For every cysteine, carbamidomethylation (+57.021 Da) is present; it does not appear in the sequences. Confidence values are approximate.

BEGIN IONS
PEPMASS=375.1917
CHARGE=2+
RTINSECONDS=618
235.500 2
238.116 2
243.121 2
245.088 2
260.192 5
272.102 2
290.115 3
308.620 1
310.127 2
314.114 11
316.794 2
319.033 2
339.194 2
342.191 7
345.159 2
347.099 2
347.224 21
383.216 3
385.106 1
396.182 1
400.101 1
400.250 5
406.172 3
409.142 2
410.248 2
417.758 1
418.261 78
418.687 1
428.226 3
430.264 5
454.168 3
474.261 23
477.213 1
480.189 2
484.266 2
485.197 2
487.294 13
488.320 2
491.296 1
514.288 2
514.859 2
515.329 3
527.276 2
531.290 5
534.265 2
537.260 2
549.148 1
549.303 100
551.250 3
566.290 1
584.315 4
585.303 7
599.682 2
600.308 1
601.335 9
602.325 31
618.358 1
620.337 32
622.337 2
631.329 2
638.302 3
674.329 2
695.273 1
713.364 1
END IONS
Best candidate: EAMASLK (very high, 99%)
Modified residues: none
Mass error: -13.4 ppm
Intensity explained: 66%
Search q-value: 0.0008
Annotation: y5+ at 549.303 | y4+ at 418.261 | y6+ at 620.337 | y6-H2O+ at 602.325 | y3+ at 347.224 | b3-H2O+ at 314.114 | y5-H2O+ at 531.290 | y4-H2O+ at 400.250 | y2+ at 260.192 | MAS internal at 290.115 | MAS-H2O internal at 272.102

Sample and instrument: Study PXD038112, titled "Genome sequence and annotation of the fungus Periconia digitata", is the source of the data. Derived from Periconia digitata. Sample conditions: strain: Y3 (CNCM I-4278); material: mycelium. Peptides were produced with trypsin as the protease. Spectra were acquired on timsTOF Pro.